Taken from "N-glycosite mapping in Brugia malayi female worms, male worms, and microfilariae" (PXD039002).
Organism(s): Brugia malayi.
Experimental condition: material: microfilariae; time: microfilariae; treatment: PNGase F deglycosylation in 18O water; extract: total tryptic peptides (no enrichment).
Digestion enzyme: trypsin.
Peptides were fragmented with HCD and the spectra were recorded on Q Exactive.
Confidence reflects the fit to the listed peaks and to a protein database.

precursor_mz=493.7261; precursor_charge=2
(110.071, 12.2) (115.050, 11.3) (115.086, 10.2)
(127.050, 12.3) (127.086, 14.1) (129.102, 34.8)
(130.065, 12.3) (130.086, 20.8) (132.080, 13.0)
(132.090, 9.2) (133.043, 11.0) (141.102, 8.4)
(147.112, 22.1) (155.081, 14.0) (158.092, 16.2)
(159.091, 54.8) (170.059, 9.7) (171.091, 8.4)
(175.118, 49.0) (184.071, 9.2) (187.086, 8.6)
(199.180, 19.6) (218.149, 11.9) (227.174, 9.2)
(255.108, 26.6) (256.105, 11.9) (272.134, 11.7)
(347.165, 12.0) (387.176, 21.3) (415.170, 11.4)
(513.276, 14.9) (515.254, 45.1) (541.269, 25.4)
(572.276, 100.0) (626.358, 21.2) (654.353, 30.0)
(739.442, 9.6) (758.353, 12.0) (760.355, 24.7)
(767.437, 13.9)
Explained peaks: [(115.050, "b2"), (127.086, "internal GP-CO"), (155.081, "internal GP"), (158.092, "y1-NH3"), (159.091, "imm. W"), (175.118, "y1"), (272.134, "y2-H2O"), (347.165, "y3"), (387.176, "a5"), (415.170, "b5"), (515.254, "y5"), (572.276, "y6"), (758.353, "y7")]
Call: GGGGWGPAGDR
Confidence in the match: 0.99
Runners-up: none in contention
Mods: none; Matched intensity: 47%; Bond coverage: 6 of 10; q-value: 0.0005